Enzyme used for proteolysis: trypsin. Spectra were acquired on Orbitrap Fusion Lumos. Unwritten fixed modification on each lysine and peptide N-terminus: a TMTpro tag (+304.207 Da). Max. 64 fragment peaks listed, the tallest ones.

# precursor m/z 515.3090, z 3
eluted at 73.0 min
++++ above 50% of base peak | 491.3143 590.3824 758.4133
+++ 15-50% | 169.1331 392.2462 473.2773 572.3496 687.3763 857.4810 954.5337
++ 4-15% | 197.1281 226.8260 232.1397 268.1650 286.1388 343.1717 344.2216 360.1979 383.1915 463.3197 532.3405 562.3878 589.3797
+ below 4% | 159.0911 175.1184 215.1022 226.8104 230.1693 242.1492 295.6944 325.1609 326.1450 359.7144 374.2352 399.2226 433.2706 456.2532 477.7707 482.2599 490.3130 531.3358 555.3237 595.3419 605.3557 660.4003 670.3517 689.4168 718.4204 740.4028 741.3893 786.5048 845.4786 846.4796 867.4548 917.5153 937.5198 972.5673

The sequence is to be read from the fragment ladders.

At charge 3+, a precursor m/z of 515.3090 gives a neutral mass of 1542.905 Da.

From a start of water plus a proton (19.018), the y ions read from the C-terminal end:
y1 175.1184: +156.1006 = R
y2 232.1397: +57.0213 = G
y3 360.1979: +128.0582 = Q
y4 473.2773: +113.0794 = L/I
y5 572.3496: +99.0723 = V
y6 687.3763: +115.0267 = D
y7 758.4133: +71.0370 = A
y8 857.4810: +99.0677 = V
y9 954.5337: +97.0527 = P
Subtract the last y ion from the whole peptide (MH+): 589.38 = a gap, not read here

b ions in order from the N-terminus, measured from a proton (1.007):
b1 392.2462: +391.2389 = S with the terminal +304.21
b2 491.3143: +99.0681 = V
b3 590.3824: +99.0681 = V
b5 786.5048: +196.1224 = maybe P + V; order not shown
b(n) 972.5673: +186.0625 = maybe W, or A + D, or E + G; order not shown

Spectrum assigned to SVVPVADVLQGR (calc. 1542.905 Da). The masses do not tell L from I, so that choice is not read from the ladders.

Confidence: 0.99
Fragment matches:
169.1331: VP-CO internal
175.1184: y1
197.1281: VP internal
215.1022: DV internal
232.1397: y2
242.1492: LQ internal
268.1650: PVA internal
286.1388: VAD internal
343.1717: y3-NH3
360.1979: y3
383.1915: PVAD internal
392.2462: b1
399.2226: ADVL internal
456.2532: y4-NH3
463.3197: a2
473.2773: y4
477.7707: y9++
482.2599: PVADV internal
491.3143: b2
555.3237: y5-NH3
562.3878: a3
572.3496: y5
590.3824: b3
595.3419: PVADVL internal
670.3517: y6-NH3
687.3763: y6
740.4028: y7-H2O
741.3893: y7-NH3
758.4133: y7
786.5048: b5
857.4810: y8
954.5337: y9
972.5673: b7